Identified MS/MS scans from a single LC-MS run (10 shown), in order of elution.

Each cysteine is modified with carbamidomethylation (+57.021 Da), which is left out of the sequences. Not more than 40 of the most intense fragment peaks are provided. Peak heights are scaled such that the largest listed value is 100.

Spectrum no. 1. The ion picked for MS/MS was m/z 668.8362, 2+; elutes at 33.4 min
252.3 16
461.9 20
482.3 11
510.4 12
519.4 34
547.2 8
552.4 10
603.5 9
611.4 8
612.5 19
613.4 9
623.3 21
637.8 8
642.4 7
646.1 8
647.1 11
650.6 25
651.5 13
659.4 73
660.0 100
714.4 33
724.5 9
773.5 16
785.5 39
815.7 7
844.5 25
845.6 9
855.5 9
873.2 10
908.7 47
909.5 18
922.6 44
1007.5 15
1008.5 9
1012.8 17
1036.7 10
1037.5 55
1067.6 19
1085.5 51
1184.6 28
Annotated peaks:
* 252.3 = y2
* 461.9 = y8++
* 482.3 = y4
* 510.4 = y9-H2O++
* 519.4 = y9++
* 552.4 = b4
* 612.5 = y10++
* 613.4 = y5
* 623.3 = b5
* 660.0 = parent-H2O++
* 714.4 = y6
* 724.5 = b6
* 785.5 = y7
* 855.5 = b7
* 922.6 = y8
* 1037.5 = y9
* 1067.6 = b9-H2O
* 1085.5 = b9
* 1184.6 = b10
Leading candidate: LWDHATMTEVK[Label:13C(6)]
Confidence: 0.99
Competing matches: none
Modifications: a heavy SILAC label on K11
Monoisotopic mass: 1335.6589 Da
Explained intensity: 60%
Cleavages seen: 9 of 10
Protein's organism: Mus musculus

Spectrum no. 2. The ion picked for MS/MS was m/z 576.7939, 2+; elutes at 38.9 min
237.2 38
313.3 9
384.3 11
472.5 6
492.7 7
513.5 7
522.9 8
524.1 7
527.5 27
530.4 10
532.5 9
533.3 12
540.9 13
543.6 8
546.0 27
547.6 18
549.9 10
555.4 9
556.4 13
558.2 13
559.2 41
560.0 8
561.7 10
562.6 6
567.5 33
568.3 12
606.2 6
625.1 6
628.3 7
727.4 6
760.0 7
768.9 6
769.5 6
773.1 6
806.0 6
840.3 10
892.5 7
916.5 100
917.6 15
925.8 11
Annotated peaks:
* 237.2 = b2
* 313.3 = y2
* 384.3 = b3
* 513.5 = b4
* 527.5 = y8++
* 567.5 = parent-H2O++
* 628.3 = b5
* 727.4 = b6
* 769.5 = y6
* 916.5 = y7
* 917.6 = y7 isotope
Leading candidate: VHFEDVLCK[Label:13C(6)]
Confidence: 0.99
Competing matches: none
Modifications: a heavy SILAC label on K9
Monoisotopic mass: 1151.5741 Da
Explained intensity: 45%
Cleavages seen: 7 of 8
Protein's organism: Mus musculus

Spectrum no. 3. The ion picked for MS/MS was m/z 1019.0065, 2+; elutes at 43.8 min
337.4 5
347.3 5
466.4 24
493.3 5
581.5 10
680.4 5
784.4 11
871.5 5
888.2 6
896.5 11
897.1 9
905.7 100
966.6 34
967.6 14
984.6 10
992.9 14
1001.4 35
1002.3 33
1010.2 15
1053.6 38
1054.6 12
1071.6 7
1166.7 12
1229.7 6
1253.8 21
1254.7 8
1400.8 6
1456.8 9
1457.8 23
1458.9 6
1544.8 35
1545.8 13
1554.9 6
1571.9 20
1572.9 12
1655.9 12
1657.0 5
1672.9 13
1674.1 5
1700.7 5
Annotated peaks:
* 347.3 = b3-H2O
* 466.4 = y4
* 493.3 = b4
* 581.5 = y5
* 680.4 = y6
* 784.4 = b7
* 871.5 = b8
* 896.5 = y17-H2O++
* 905.7 = y17++
* 966.6 = y9
* 967.6 = y9 isotope
* 984.6 = b9
* 1010.2 = parent-H2O++
* 1053.6 = y10
* 1071.6 = b10
* 1166.7 = y11
* 1229.7 = b12
* 1253.8 = y12
* 1254.7 = y12 isotope
* 1400.8 = y13
* 1456.8 = b14
* 1457.8 = y14
* 1458.9 = y14 isotope
* 1544.8 = y15
* 1545.8 = y15 isotope
* 1554.9 = b15-NH3
* 1571.9 = b15
* 1572.9 = b15 isotope
* 1655.9 = y16-NH3
* 1657.0 = y16-NH3 isotope
* 1672.9 = y16
* 1674.1 = y16 isotope
* 1700.7 = b16
Leading candidate: NLHQSGFSLSGTQVDEGVR[Label:13C(6)]
Confidence: 0.99
Competing matches: none
Modifications: a heavy SILAC label on R19
Monoisotopic mass: 2036.0019 Da
Explained intensity: 82%
Cleavages seen: 14 of 18
Protein's organism: Mus musculus

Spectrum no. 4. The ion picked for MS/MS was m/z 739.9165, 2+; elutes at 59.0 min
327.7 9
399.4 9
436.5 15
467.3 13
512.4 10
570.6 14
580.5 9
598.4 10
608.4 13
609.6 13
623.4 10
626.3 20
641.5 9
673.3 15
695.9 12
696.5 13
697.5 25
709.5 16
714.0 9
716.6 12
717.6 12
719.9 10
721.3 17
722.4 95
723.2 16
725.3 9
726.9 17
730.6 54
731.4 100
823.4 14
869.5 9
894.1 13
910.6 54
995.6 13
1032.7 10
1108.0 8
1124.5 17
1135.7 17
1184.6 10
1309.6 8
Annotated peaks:
* 467.3 = y4
* 512.4 = y9++
* 580.5 = y5
* 709.5 = y6
* 731.4 = parent-H2O++
* 823.4 = y7
* 910.6 = y8
* 995.6 = b9-NH3
* 1124.5 = y10
Leading candidate: QLLTLSNELSQAR[Label:13C(6)]
Confidence: 0.99
Competing matches: none
Modifications: a heavy SILAC label on R13
Monoisotopic mass: 1477.8196 Da
Explained intensity: 32%
Cleavages seen: 7 of 12
Protein's organism: Mus musculus

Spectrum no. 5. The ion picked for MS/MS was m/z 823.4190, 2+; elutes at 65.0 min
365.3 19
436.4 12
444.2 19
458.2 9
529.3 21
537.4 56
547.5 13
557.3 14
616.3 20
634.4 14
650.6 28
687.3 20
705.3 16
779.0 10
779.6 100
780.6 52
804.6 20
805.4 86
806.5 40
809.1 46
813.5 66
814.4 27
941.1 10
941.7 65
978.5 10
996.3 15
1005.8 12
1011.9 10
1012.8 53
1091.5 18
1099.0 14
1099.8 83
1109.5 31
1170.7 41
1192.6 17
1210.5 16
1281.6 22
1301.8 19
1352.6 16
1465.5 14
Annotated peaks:
* 365.3 = y3
* 436.4 = y4
* 458.2 = b5-H2O
* 529.3 = b6-H2O
* 537.4 = y5
* 547.5 = b6
* 616.3 = b7-H2O
* 634.4 = b7
* 650.6 = y6
* 687.3 = b8-H2O
* 705.3 = b8
* 779.0 = y15-H2O++
* 813.5 = y7
* 941.7 = y8
* 978.5 = b10-H2O
* 996.3 = b10
* 1012.8 = y9
* 1091.5 = b11-H2O
* 1099.8 = y10
* 1109.5 = b11
* 1170.7 = y11
* 1192.6 = b12-H2O
* 1210.5 = b12
* 1281.6 = b13
* 1301.8 = y12
* 1352.6 = b14
* 1465.5 = b15
Leading candidate: ASGEMASAQYITAALR[Label:13C(6)]
Confidence: 0.99
Competing matches: none
Modifications: a heavy SILAC label on R16
Monoisotopic mass: 1644.8237 Da
Explained intensity: 62%
Cleavages seen: 12 of 15
Protein's organism: Mus musculus

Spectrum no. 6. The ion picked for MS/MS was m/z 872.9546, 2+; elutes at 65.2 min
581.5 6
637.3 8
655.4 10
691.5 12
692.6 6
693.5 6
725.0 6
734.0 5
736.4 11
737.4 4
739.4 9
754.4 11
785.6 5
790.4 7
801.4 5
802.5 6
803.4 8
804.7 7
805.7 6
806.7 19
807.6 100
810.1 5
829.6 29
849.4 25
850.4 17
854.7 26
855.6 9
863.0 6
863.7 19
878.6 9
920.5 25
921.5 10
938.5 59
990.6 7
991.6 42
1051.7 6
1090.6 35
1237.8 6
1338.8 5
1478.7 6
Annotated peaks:
* 581.5 = y6
* 637.3 = b5-H2O
* 655.4 = b5
* 693.5 = y7-NH3
* 725.0 = y14-H2O++
* 734.0 = y14++
* 736.4 = b6-H2O
* 754.4 = b6
* 807.6 = y8
* 849.4 = b7-H2O
* 878.6 = y9
* 920.5 = b8-H2O
* 938.5 = b8
* 991.6 = y10
* 1090.6 = y11
* 1237.8 = y12
* 1338.8 = y13
* 1478.7 = b14
Leading candidate: FMQTFVLAPEGSVANK[Label:13C(6)]
Confidence: 0.99
Competing matches: none
Modifications: a heavy SILAC label on K16
Monoisotopic mass: 1743.8961 Da
Explained intensity: 62%
Cleavages seen: 9 of 15
Protein's organism: Mus musculus

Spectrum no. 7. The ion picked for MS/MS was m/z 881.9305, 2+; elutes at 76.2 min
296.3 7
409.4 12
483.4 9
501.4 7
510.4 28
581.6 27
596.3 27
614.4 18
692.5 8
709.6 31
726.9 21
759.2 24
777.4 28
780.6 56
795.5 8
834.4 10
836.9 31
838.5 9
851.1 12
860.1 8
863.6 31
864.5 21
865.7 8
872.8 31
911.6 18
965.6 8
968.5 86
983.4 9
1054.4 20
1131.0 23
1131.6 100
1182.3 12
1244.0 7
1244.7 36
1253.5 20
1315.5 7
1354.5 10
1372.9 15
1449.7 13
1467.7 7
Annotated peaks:
* 296.3 = y2
* 409.4 = y3
* 501.4 = b6-H2O
* 510.4 = y4
* 581.6 = y5
* 614.4 = b7-H2O
* 692.5 = y6-NH3
* 709.6 = y6
* 777.4 = b8-H2O
* 780.6 = y7
* 795.5 = b8
* 834.4 = b9-H2O
* 872.8 = parent-H2O++
* 911.6 = y8
* 965.6 = b10-H2O
* 968.5 = y9
* 983.4 = b10
* 1054.4 = b11
* 1131.6 = y10
* 1244.7 = y11
* 1253.5 = b13
* 1354.5 = b14
* 1372.9 = y13
* 1449.7 = b15-H2O
* 1467.7 = b15
Leading candidate: TTGMGAIYGMAQATIDR[Label:13C(6)]
Confidence: 0.99
Competing matches: none
Modifications: a heavy SILAC label on R17
Monoisotopic mass: 1761.8485 Da
Explained intensity: 71%
Cleavages seen: 11 of 16
Protein's organism: Mus musculus

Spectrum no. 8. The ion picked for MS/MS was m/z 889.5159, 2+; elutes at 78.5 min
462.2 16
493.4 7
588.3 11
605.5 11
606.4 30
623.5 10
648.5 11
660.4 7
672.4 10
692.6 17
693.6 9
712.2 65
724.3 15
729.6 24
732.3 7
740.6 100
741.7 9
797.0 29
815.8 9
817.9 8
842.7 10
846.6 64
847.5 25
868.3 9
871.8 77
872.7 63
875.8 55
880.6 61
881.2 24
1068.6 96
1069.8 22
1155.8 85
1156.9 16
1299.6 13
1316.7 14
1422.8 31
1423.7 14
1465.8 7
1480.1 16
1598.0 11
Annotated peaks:
* 462.2 = y4
* 493.4 = b6-NH3
* 605.5 = b7-H2O
* 606.4 = b7-NH3
* 623.5 = b7
* 672.4 = y6
* 692.6 = b8-H2O
* 693.6 = b8-H2O isotope
* 712.2 = y14++
* 729.6 = y7
* 740.6 = y15++
* 797.0 = y16++
* 842.7 = y8
* 880.6 = parent-H2O++
* 1068.6 = y10
* 1069.8 = y10 isotope
* 1155.8 = y11
* 1156.9 = y11 isotope
* 1316.7 = b14
* 1422.8 = y14
* 1423.7 = y14 isotope
* 1480.1 = y15
* 1598.0 = b17
Leading candidate: NALGPGLSPELGPLPALR[Label:13C(6)]
Confidence: 0.99
Competing matches: none
Modifications: a heavy SILAC label on R18
Monoisotopic mass: 1777.0193 Da
Explained intensity: 63%
Cleavages seen: 10 of 17
Protein's organism: Mus musculus

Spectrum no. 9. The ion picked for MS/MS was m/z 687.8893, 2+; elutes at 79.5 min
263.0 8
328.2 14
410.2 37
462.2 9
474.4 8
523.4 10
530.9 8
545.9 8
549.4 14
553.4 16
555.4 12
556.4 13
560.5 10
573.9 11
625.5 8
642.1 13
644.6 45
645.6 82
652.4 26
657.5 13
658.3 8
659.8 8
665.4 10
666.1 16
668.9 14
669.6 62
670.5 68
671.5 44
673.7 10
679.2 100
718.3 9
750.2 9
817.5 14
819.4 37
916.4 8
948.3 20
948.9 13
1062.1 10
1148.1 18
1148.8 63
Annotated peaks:
* 328.2 = y2
* 410.2 = y6++
* 555.4 = y4
* 556.4 = b5
* 657.5 = b6
* 679.2 = parent-H2O++
* 718.3 = y5
* 819.4 = y6
* 916.4 = b8-H2O
* 1148.8 = y9
Leading candidate: IISLETYNLFR[Label:13C(6)]
Confidence: 0.99
Competing matches: none
Modifications: a heavy SILAC label on R11
Monoisotopic mass: 1373.7650 Da
Explained intensity: 34%
Cleavages seen: 5 of 10
Protein's organism: Mus musculus

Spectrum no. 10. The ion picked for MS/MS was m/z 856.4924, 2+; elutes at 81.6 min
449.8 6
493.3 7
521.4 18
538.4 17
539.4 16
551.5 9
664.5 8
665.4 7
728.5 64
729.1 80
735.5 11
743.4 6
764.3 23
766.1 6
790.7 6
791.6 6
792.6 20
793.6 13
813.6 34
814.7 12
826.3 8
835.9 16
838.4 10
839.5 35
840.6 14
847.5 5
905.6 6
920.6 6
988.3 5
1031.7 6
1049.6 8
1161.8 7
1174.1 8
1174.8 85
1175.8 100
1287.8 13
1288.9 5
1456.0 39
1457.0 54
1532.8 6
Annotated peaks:
* 521.4 = b6-NH3
* 538.4 = b6
* 551.5 = y4
* 664.5 = y5
* 728.5 = y14++
* 735.5 = y6
* 764.3 = y15++
* 792.6 = y7
* 793.6 = y7 isotope
* 847.5 = parent-H2O++
* 905.6 = y8
* 920.6 = b10
* 1031.7 = b12-NH3
* 1161.8 = b13
* 1174.8 = y11
* 1287.8 = y12
* 1288.9 = y12 isotope
* 1456.0 = y14
Leading candidate: NAAPALPATLGALEQLR[Label:13C(6)]
Confidence: 0.99
Competing matches: none
Modifications: a heavy SILAC label on R17
Monoisotopic mass: 1710.9724 Da
Explained intensity: 44%
Cleavages seen: 9 of 16
Protein's organism: Mus musculus

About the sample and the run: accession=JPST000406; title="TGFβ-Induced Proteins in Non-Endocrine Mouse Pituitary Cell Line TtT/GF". In terms of species, the sample is from Mus musculus. Protein digestion was performed with trypsin. Instrument | LTQ Orbitrap. Fragment tolerance: 0.5 m/z.